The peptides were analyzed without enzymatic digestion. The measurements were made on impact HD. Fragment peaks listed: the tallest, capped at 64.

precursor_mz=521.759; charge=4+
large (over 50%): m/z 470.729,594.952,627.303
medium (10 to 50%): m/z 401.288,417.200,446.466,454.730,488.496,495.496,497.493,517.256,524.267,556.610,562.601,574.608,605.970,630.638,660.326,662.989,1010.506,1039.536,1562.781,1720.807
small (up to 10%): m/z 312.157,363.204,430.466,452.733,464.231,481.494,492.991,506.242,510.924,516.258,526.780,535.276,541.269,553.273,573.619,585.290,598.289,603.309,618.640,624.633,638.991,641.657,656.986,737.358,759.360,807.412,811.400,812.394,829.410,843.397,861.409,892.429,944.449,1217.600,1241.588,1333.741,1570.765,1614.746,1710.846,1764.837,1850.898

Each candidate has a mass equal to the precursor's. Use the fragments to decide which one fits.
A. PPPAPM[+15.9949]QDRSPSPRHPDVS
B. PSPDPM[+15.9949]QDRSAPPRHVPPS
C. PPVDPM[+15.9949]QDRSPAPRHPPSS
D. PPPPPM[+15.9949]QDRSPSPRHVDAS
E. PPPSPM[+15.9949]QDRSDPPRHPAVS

PPPAPM[+15.9949]QDRSPSPRHPDVS, option A. The counts of b and y ions that match are 12 for A, 4 for B, 3 for C, 4 for D and 5 for E.

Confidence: confident
Marked peaks:
- b17^3, 627.303
- b15^3, 556.610
- y17^3, 630.638
- y18^3, 662.989
- y18^4, 497.493
- b18^3, 660.326
- y4, 417.200
- y15^3, 574.608
- precursor-H2O^4, 517.256
- y11-NH3, 1217.600
- b4, 363.204
- y7, 807.412
- b14^3, 510.924
- int(PDV), 312.157
- y16^3, 598.289
- y15^2, 861.409
- y15-CH4SO^2, 829.410